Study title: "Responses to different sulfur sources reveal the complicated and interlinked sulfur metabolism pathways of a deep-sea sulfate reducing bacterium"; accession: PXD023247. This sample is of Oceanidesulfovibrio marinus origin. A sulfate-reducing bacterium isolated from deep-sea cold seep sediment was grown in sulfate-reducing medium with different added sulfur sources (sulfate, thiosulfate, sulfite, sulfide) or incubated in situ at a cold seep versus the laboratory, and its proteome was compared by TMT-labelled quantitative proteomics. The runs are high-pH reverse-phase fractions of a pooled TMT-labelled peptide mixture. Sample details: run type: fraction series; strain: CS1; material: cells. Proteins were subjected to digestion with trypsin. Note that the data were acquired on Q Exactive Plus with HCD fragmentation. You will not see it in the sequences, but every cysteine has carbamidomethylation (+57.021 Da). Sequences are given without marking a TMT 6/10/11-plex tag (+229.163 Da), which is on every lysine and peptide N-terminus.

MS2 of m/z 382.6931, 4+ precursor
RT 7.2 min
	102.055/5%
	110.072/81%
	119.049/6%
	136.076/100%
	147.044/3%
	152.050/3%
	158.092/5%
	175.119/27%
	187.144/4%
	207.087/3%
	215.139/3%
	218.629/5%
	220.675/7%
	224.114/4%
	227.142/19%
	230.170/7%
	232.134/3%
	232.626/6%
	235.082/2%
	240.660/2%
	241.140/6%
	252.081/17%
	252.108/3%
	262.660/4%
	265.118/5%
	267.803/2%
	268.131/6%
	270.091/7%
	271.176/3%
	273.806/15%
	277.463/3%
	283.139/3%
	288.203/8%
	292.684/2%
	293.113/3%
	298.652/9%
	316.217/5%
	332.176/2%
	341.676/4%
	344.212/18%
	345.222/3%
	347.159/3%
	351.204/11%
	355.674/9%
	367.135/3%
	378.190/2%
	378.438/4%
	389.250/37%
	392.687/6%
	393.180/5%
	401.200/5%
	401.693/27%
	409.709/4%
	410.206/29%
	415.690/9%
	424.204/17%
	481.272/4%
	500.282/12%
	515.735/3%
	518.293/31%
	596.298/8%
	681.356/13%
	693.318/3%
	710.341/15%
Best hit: NHDNHYETIR (very strong, 99%)
Modifications: only the fixed ones; Chemical formula: C62[13C]4H99N20[15N]O21; Precursor error: +0.3 ppm; Matched intensity: 72%; Measured neutral mass: 1526.743 Da; Stretches of unproven order: none
Interpreted peaks:
imm E	102.055
imm H	110.072
imm Y	136.076
y1-NH3	158.092
y1	175.119
TI-CO internal	187.144
TI internal	215.139
NH-CO internal	224.114
tag ion	230.170
b2-H2O²⁺	232.134
b2-NH3²⁺	232.626
b2²⁺	241.140
NH internal	252.108
YE-CO internal	265.118
y2-NH3	271.176
b5³⁺	283.139
y2	288.203
YE internal	293.113
b3²⁺	298.652
a1	316.217
y5-H2O²⁺	332.176
b1	344.212
b4-NH3²⁺	347.159
b4²⁺	355.674
HDN internal	367.135
precursor-H2O⁴⁺	378.190
precursor-NH3⁴⁺	378.438
y3	389.250
y6-NH3²⁺	401.200
y6²⁺	409.709
b5-NH3²⁺	415.690
b5²⁺	424.204
b2	481.272
y4-H2O	500.282
y8-NH3²⁺	515.735
y4	518.293
b3	596.298
y5	681.356
b4-NH3	693.318
b4	710.341